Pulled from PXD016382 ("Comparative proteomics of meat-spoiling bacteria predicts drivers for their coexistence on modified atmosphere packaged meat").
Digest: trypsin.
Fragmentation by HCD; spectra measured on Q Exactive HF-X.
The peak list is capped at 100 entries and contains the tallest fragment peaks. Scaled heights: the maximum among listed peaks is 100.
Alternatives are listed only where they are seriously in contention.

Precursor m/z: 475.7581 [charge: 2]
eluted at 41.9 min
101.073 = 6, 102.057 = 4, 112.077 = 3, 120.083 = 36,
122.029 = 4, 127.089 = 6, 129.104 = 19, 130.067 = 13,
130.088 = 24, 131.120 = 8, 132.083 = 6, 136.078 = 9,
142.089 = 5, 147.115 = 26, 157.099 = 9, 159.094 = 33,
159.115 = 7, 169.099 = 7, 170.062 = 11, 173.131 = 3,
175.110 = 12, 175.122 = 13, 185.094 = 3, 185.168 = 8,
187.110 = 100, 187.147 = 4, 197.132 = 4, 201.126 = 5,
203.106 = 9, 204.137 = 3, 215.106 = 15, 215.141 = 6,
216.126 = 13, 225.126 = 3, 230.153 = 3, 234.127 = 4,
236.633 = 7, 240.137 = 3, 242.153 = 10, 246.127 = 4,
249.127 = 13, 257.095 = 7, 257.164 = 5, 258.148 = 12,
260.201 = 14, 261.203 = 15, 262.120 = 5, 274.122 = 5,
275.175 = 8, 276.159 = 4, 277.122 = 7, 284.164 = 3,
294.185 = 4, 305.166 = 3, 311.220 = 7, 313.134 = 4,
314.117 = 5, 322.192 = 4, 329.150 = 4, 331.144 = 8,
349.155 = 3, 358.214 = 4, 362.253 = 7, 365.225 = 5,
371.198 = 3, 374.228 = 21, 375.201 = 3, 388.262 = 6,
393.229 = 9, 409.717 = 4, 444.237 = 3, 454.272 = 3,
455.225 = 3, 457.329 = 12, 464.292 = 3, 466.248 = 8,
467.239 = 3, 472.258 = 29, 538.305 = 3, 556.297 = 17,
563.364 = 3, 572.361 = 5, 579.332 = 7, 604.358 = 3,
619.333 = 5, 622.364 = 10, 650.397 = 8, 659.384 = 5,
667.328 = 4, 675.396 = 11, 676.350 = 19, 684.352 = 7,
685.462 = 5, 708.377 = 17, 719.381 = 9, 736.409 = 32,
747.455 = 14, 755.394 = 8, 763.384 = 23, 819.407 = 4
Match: DVNFSLQK (0.95)
Intensity explained: 34% | Bond coverage: 5 of 7 | Protein: ABC transporter ATP-binding protein (yhcH, A0A1D2JW17) | Protein positions: 24-31 | Taxon: Brochothrix thermosphacta | Neutral mass: 949.502 Da
Assignments: 147.115 [y1], 275.175 [y2], 388.262 [y3], 622.364 [y5], 736.409 [y6], 215.106 [b2], 329.150 [b3], 129.104 [y1-H2O], 130.088 [y1-NH3], 257.164 [y2-H2O], 258.148 [y2-NH3], 604.358 [y5-H2O], 719.381 [y6-NH3], 187.110 [a2], 467.239 [p-NH3²⁺], 349.155 [internal-NFS], 101.073 [imm(Q)], 120.083 [imm(F)]
Probable co-eluting peptide: WSGFPAER, charge 2, m/z 475.24; its peaks: 175.122 [y1], 274.122 [b2], 331.144 [b3], 375.201 [y3], 472.258 [y4], 619.333 [y5], 676.350 [y6], 763.384 [y7]